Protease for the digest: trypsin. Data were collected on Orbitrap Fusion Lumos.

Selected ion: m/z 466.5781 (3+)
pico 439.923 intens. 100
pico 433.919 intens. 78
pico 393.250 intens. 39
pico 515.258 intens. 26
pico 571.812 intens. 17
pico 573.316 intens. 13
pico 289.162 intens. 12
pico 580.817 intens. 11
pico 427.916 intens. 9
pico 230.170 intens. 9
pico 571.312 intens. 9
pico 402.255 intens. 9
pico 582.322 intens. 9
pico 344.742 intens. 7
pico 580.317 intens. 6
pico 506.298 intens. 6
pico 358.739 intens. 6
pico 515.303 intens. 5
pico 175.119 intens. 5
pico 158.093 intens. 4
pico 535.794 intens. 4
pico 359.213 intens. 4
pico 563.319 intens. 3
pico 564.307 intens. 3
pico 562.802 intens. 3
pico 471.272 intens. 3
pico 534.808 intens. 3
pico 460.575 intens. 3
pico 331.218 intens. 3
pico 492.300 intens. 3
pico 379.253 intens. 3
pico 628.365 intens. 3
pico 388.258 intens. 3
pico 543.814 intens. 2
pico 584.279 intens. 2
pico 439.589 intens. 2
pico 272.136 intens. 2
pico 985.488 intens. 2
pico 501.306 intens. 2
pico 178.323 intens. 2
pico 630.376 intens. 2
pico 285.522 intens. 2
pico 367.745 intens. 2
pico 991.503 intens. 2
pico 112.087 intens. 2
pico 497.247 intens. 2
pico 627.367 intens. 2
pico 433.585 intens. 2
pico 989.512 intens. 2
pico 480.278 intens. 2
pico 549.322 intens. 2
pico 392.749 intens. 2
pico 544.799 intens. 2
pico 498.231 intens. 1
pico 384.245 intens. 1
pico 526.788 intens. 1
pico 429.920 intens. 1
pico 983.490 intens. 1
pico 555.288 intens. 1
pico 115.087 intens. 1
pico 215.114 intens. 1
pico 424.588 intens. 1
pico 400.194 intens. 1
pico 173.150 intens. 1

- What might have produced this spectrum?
  - (tmt)-EK(tmt)S(ph)PEGGR - near certain, 99%

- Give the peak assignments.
  y1	175.119
y3	289.162
y5	515.258
b1	359.213
b2 2+	358.739
b5 2+	555.288
y1-NH3	158.093
y2-NH3	215.114
y3-NH3	272.136
y4-H2O	400.194
y5-H2O	497.247
y5-NH3	498.231
y6-H3PO4	584.279
y7-H3PO4 2+	471.272
b3-H3PO4 2+	393.250
b5-H3PO4 2+	506.298
b6-H3PO4 2+	534.808
b7-H3PO4 2+	563.319
a1	331.218
p-H3PO4 3+	433.919
p-H2O 3+	460.575
R-NH3 immonium	112.087
intact tag	230.170

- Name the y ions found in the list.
  y1, y3 and y5.

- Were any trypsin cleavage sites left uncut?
  Yes, 1: after K2.